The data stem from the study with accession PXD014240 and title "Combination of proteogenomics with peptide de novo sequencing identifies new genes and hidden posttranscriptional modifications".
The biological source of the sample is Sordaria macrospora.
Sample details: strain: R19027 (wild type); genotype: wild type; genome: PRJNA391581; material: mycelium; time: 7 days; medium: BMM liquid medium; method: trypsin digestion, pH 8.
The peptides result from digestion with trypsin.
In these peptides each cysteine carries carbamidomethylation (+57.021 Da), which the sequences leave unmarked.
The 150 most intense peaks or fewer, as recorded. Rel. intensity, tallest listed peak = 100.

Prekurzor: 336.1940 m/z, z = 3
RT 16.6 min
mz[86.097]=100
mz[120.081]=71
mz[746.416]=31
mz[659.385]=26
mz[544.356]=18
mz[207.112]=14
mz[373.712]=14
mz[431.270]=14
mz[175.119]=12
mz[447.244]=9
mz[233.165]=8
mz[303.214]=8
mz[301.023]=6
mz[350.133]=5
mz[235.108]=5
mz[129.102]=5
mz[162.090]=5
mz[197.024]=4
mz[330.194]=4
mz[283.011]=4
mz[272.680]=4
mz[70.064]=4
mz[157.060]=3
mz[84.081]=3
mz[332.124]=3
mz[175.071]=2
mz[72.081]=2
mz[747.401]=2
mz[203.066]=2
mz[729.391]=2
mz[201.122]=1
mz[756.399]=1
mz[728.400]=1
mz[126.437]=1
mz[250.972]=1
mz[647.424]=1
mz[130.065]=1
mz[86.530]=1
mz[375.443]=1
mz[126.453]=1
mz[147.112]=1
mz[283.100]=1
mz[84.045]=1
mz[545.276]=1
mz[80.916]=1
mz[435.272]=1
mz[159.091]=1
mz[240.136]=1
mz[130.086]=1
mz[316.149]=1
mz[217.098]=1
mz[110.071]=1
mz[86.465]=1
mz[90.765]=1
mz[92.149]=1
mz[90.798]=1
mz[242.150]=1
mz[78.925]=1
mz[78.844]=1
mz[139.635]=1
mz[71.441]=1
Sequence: IFSDLQKR (prob. 0.99)
Formula: C45H75N13O13; Intensity explained: 86%; Bond coverage: 7 of 7; From protein: Uncharacterized protein (SMACR_01474, A0A8S8ZUC3); Residues: 826-833; Taxon: Sordaria macrospora; Order not shown by the fragments: none
Fragment annotation:
| m/z | ion |
|---|---|
| 84.05 | imm Q-NH3 |
| 84.08 | imm K-NH3 |
| 86.10 | imm L/I |
| 120.08 | imm F |
| 175.07 | internal SD-CO |
| 175.12 | y(1) |
| 203.07 | internal SD |
| 207.11 | internal FS-CO |
| 217.10 | internal FS-H2O |
| 233.17 | a(2) |
| 235.11 | internal FS |
| 242.15 | internal LQ |
| 272.68 | y(4)^2+ |
| 303.21 | y(2) |
| 316.15 | internal SDL |
| 330.19 | y(5)^2+ |
| 332.12 | internal FSD-H2O |
| 350.13 | internal FSD |
| 373.71 | y(6)^2+ |
| 431.27 | y(3) |
| 447.24 | y(7)^2+ |
| 544.36 | y(4) |
| 659.39 | y(5) |
| 728.40 | y(6)-H2O |
| 729.39 | y(6)-NH3 |
| 746.42 | y(6) |